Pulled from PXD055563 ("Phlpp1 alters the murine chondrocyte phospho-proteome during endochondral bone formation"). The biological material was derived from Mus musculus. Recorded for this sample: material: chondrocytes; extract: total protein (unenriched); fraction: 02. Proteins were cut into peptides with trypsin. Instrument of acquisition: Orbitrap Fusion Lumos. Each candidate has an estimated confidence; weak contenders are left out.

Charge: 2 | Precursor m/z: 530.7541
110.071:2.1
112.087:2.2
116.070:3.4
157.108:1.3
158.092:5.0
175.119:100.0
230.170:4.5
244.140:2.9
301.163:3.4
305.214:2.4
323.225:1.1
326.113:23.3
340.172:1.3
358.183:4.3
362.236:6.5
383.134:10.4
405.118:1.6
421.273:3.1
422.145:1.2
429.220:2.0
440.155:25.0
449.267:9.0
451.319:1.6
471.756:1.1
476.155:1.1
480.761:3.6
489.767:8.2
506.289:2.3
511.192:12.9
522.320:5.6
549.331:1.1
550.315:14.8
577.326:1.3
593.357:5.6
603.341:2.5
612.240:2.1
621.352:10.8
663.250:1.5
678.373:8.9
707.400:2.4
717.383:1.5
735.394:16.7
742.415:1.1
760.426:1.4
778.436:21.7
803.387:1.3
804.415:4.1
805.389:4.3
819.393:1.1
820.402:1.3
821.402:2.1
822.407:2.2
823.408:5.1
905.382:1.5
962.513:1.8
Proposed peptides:
  [+304.2071]-GSTAGGC[+47.9847]R	fairly high
PTMs: a TMTpro tag on the N-terminus and trioxidation on C7; Chemical formula: C33[13C]7H70N12[15N]2O17S; Theoretical neutral mass: 1059.4940 Da; Explained intensity: 74%; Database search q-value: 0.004; Residues whose order the peaks leave open: none
Matched peaks:
ion	m/z
imm(R-17)	112.087
y1-18	157.108
y1-17	158.092
y1	175.119
intact tag	305.214
y2	326.113
b1	362.236
y3	383.134
a2	421.273
y4-18	422.145
y4	440.155
b2	449.267
y5	511.192
a3	522.320
b3	550.315
a4	593.357
b4-18	603.341
y6	612.240
b4	621.352
b5	678.373
a6	707.400
b6-18	717.383
b6	735.394